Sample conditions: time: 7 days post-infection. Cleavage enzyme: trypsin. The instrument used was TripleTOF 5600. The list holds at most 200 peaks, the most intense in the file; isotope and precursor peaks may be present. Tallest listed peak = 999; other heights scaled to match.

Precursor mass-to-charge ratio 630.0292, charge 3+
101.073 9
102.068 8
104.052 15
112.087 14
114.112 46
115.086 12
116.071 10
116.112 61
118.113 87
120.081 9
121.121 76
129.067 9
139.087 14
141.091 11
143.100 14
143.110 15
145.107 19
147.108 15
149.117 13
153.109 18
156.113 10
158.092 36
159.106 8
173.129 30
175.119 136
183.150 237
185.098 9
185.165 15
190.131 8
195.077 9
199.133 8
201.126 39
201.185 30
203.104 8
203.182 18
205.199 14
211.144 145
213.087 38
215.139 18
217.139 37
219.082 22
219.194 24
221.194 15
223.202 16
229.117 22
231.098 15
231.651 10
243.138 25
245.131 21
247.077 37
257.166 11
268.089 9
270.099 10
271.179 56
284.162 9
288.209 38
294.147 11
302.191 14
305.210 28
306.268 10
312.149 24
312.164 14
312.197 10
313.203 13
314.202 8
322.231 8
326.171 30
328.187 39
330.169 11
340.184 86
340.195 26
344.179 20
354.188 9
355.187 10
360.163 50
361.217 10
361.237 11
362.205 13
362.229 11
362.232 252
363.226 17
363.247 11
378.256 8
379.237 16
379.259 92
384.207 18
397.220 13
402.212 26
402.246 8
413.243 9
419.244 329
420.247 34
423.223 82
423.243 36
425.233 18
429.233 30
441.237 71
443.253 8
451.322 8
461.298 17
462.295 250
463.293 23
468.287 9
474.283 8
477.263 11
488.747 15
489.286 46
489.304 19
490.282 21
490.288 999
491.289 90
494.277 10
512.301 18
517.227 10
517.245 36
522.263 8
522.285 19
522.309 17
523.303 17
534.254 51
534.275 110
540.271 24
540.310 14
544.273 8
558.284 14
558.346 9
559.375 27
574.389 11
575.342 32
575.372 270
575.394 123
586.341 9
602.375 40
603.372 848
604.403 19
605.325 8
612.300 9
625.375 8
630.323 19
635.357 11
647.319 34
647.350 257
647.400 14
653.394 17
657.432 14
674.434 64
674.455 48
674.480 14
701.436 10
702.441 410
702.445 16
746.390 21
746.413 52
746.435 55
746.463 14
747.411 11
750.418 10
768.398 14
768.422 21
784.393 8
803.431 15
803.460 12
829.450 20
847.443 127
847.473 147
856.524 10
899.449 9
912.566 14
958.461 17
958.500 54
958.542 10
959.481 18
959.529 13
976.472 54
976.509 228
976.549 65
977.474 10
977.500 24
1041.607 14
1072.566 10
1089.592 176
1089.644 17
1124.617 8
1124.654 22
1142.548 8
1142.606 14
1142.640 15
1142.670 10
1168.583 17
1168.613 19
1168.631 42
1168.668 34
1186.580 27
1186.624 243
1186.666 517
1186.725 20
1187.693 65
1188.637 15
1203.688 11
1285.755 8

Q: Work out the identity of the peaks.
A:
mz,ion
175.119,y1 +R
419.244,y3 +ML
534.275,y4 +D
647.350,y5 +L
746.413,y6 +V
847.473,y7 +T
976.509,y8 +E
1089.592,y9 +L
1186.666,y10 +P
362.232,b1 +[+304.2054]-G
490.288,b2 +Q
603.372,b3 +L
702.445,b4 +V
912.566,b6 +PL
1041.607,b7 +E
1142.670,b8 +T
158.092,y1-17
271.179,y2-17
402.212,y3-17
517.245,y4-17
829.450,y7-18
958.500,y8-18
959.481,y8-17
1072.566,y9-17
1168.631,y10-18
586.341,b3-17
1124.654,b8-18
462.295,a2
575.372,a3
183.150,int PL-28
211.144,int PL
213.087,int ET-18
229.117,int LD
231.098,int ET
245.131,int ML
326.171,int LET-18
328.187,int VLD
340.184,int PLE
344.179,int LET
429.233,int TVLD
104.052,Imm-M
112.087,Imm-R-17
305.210,intact tag
114.112,reporter ion
116.112,reporter ion
118.113,reporter ion
121.121,reporter ion
420.247,y3+i
463.293,a2+i
491.289,b2+i
747.411,y6+i

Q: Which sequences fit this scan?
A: [+304.2054]-GQLVPLETVLDMLR [99%]

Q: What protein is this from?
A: Adenylate kinase isoenzyme 1 (AK1, A0ABI8ALV9), residues 99 to 112.

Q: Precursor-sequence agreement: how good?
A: By calculation the m/z is 630.0342, which means an error of -7.9 ppm.

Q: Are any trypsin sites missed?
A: Zero.